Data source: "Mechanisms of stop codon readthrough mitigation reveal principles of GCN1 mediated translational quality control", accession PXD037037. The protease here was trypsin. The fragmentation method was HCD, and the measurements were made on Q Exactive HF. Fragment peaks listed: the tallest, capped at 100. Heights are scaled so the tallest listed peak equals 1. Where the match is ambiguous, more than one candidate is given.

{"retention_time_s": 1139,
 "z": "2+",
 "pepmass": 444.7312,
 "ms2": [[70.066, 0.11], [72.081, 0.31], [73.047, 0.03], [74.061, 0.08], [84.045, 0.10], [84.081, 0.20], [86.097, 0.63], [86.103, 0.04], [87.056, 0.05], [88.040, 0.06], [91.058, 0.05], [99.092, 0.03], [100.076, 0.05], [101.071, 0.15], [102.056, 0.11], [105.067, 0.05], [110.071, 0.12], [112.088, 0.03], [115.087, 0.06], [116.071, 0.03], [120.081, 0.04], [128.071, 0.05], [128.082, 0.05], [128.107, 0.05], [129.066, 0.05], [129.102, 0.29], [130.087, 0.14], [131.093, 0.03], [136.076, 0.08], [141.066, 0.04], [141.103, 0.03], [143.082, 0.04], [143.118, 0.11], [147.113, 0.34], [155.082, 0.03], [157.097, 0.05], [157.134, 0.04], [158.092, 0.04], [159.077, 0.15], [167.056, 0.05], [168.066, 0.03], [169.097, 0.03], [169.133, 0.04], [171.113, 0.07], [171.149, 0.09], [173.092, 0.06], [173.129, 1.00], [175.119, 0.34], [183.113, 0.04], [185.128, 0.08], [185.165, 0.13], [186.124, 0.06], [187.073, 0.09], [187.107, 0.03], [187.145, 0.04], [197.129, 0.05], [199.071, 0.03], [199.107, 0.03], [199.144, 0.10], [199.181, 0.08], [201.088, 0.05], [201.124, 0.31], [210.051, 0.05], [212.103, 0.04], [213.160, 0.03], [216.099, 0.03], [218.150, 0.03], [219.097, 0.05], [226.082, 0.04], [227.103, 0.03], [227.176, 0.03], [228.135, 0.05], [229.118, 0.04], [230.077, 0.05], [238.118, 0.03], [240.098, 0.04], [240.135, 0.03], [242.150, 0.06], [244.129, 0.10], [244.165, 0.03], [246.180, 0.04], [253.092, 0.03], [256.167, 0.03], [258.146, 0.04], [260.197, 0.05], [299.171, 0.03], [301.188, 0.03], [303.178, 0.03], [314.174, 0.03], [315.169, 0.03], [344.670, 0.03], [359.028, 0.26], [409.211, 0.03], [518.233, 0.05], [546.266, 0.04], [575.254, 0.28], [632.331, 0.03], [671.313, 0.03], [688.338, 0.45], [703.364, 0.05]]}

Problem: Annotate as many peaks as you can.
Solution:
y1+ +R 175.119
y4+ +NND 518.233
y5+ +G 575.254
y6+ +L 688.338
y6++ 344.670
b2+ +TV 201.124
y1-NH3+ 158.092
y6-NH3+ 671.313
b2-H2O+ 183.113
a1+ 74.061
a2+ 173.129
imm(V) 72.081
imm(L/I) 86.097
imm(N) 87.056
imm(D) 88.040
imm(R-NH3) 112.088

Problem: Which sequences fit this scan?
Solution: TVLGNNDR
Confidence: 0.95

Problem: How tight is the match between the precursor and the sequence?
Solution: The theoretical m/z is 444.7303, which gives an error of +2.0 ppm.